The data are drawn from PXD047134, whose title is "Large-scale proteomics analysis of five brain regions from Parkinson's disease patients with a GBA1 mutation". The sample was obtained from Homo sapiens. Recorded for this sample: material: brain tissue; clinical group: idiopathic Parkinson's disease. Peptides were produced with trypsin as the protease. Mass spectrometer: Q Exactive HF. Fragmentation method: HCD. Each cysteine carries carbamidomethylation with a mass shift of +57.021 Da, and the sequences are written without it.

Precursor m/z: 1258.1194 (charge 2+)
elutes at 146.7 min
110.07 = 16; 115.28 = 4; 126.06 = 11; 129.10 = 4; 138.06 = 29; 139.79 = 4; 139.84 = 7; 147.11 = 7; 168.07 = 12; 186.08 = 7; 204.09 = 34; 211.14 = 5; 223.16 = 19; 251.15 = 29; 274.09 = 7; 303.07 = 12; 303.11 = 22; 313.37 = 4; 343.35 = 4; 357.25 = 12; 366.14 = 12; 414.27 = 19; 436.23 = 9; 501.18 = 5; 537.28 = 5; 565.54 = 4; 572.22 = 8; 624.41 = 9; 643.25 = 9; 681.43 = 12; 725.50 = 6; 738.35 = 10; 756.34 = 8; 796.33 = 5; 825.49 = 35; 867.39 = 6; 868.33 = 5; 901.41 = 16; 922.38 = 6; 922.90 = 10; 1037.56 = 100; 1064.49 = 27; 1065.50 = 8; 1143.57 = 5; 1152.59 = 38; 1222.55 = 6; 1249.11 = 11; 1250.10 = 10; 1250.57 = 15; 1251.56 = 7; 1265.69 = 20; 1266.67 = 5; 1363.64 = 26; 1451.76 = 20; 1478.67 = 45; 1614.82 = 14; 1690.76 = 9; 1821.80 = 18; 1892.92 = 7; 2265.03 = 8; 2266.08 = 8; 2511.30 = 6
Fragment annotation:
y1: 147.11
y3: 357.25
y4: 414.27
y6: 624.41
y7: 681.43
y9: 825.49
y11: 1037.56
y12: 1152.59
y13: 1265.69
y14: 1451.76
y15: 1614.82
b2: 251.15
b4: 436.23
b5: 537.28
b7: 738.35
b8: 901.41
b9: 1064.49
b10: 1250.57
b11: 1363.64
b12: 1478.67
b14: 1690.76
y1-18: 129.10
a2: 223.16
precursor-18^2: 1249.11
Imm-H: 110.07
First choice: HLGQTSNYYWIDPDGSGPLGPLK - confident
Modifications: none | Mass error: +2.5 ppm | Matched intensity: 61% | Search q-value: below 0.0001 | Protein's organism: Homo sapiens | Order not fixed by the main ion series: H1-L2, G3-Q4, S6-N7, P13-D14, G15-S16, P18-L19, P21-L22